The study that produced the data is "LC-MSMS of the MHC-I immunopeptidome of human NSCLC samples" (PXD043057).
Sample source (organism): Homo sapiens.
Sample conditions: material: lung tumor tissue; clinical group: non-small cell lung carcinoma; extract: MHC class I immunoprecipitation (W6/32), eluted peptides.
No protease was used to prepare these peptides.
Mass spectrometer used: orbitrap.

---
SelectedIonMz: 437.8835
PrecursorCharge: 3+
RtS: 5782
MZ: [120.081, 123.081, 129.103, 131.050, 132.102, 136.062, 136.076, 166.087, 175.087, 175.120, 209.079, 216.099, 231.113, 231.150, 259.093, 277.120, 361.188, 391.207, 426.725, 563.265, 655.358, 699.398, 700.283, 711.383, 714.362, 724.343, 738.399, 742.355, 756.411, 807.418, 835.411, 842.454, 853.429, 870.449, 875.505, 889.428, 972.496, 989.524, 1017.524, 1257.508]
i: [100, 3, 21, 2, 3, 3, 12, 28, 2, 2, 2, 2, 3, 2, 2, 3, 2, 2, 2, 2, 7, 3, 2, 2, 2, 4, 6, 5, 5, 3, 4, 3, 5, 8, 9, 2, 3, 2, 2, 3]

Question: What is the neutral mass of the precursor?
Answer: 1310.629 Da, from (m/z − 1.00728) × 3.

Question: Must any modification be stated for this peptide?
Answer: No reportable modification.

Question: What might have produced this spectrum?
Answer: KFLEHTNFEF
Match probability: 99%

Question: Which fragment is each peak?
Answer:
Imm-F	120.081
y1	166.087
internal-TN	216.099
y2-18	277.120
b7-18^2+	426.725
b5	655.358
b6-18	738.399
b6	756.411
a7	842.454
b7-17	853.429
b7	870.449
a8	989.524
b8	1017.524

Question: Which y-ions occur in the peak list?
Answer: y1.